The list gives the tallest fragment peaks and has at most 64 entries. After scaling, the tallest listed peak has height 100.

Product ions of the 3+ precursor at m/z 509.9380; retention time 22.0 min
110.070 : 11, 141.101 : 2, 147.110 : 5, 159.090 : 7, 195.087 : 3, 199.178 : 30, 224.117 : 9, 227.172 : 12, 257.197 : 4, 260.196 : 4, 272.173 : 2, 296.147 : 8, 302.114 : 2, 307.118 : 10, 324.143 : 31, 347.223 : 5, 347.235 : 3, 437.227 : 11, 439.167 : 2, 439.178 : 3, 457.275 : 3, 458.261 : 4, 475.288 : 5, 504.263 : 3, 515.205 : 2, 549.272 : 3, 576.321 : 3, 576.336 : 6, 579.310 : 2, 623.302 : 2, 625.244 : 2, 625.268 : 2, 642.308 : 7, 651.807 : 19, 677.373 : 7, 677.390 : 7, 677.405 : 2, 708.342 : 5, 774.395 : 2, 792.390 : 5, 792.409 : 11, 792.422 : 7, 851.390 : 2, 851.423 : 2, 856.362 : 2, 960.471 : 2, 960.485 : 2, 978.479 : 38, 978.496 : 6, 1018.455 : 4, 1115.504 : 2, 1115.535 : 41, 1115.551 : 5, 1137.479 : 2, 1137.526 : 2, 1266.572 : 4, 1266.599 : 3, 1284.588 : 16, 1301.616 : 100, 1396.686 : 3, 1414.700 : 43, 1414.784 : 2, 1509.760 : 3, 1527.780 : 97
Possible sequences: {"LLWHWDTTQSLK": "99%"}
Modified residues: none
Calculated mass: 1526.7882 Da
Error: +2.6 ppm
Intensity explained: 53%
Cleavages seen: 11 of 11
Source protein: Low affinity immunoglobulin epsilon Fc receptor (FCER2, P06734)
Protein's organism: Homo sapiens
Neutral mass: 1526.792 Da
Stretches of unproven order: none
Peak assignments: 110.070 imm H; 147.110 y1; 159.090 imm W; 199.178 a2; 227.172 b2; 260.196 y2; 302.114 int WD; 324.143 int WH; 347.223 y3; 437.227 int LWH; 457.275 y4-H2O; 458.261 y4-NH3; 475.288 y4; 504.263 precursor-NH3+++; 549.272 y9-H2O++; 576.336 y5; 642.308 y10-H2O++; 677.390 y6; 774.395 y7-H2O; 792.409 y7; 851.423 b6; 960.485 y8-H2O; 978.496 y8; 1115.551 y9; 1284.588 y10-NH3; 1301.616 y10; 1396.686 y11-H2O; 1414.700 y11

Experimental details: Sample source (organism): Homo sapiens. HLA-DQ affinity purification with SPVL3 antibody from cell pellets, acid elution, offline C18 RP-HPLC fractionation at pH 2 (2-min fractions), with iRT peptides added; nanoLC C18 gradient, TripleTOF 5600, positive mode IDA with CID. Sample conditions: run type: fraction series; strain: IHW09061; material: HLA-homozygous B lymphoblastoid cells; medium: RPMI with 15% fetal bovine serum and sodium pyruvate; extract: HLA-DQ-bound peptides (SPVL3 antibody affinity eluate); fraction: RP-HPLC fraction 23. The peptides were measured without protease digestion. Source instrument: TripleTOF 5600.